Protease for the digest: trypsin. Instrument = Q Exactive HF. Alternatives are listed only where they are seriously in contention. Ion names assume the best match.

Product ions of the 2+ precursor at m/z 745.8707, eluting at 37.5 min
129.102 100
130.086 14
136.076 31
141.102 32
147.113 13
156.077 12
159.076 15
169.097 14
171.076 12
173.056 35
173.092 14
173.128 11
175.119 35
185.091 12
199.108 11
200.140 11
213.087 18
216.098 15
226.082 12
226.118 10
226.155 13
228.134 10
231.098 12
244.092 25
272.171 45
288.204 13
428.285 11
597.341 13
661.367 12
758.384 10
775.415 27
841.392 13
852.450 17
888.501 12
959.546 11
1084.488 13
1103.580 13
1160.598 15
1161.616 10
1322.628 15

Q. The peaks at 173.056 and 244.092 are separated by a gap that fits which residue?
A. The residue matching the gap of 71.036 is alanine (A), residue mass 71.037.

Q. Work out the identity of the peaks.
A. 272.171 (y2), 175.119 (y1), 173.056 (b2), 775.415 (y7), 244.092 (b3), 216.098 (a3), 1160.598 (y12), 1103.580 (y11), 226.082 (b3-18), 661.367 (y6), 888.501 (y8), 959.546 (y9), 758.384 (y7-17)

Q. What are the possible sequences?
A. DGASGGSALNGFGKPR
Probability: 99%

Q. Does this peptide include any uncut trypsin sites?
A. Count: 0.

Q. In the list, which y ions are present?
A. y1, y2, y6, y7, y8, y9, y11 and y12.